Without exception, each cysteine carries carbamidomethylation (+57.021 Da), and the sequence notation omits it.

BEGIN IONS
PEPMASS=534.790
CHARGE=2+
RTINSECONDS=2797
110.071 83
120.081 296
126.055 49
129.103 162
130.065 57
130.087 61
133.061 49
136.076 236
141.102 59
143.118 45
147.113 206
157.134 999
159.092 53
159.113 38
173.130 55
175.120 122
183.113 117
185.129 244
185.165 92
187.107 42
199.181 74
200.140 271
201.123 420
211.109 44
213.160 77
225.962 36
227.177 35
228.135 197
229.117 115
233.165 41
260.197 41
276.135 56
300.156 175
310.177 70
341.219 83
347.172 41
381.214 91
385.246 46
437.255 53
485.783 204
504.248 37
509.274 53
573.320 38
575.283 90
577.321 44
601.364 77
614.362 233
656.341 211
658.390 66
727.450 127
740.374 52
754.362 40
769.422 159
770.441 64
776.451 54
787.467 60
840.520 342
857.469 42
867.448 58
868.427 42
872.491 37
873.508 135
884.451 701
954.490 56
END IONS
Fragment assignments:
  147.113 y1 +K
  310.177 y2 +Y
  381.214 y3 +A
  509.274 y4 +Q
  656.341 y5 +F
  769.422 y6 +L
  884.451 y7 +D
  185.129 b2 +AI
  300.156 b3 +D
  129.103 y1-H2O
  130.087 y1-NH3
  157.134 a2
  201.123 ID-CO internal
  229.117 ID internal
  276.135 FQ internal
  347.172 FQA internal
  504.248 DLFQ internal
  120.081 imm(F)
  136.076 imm(Y)
Match: AIDLFQAYK (99%)
Mods: none
Molecular formula: C51H77N11O14
Theoretical neutral mass: 1067.5651 Da
Share of listed intensity explained: 54%
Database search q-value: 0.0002
Order not fixed by the main ion series: A1-I2

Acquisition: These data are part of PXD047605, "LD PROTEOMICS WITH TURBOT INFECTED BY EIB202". Species: Scophthalmus maximus. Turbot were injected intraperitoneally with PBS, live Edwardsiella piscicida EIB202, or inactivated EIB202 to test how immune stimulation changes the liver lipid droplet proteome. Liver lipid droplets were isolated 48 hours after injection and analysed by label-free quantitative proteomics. Conditions of this sample: material: liver lipid droplets; time: 48 hours post-injection; treatment: PBS injection (control). Digestion was done with trypsin. Fragmentation was carried out by HCD, with Q Exactive HF as the instrument.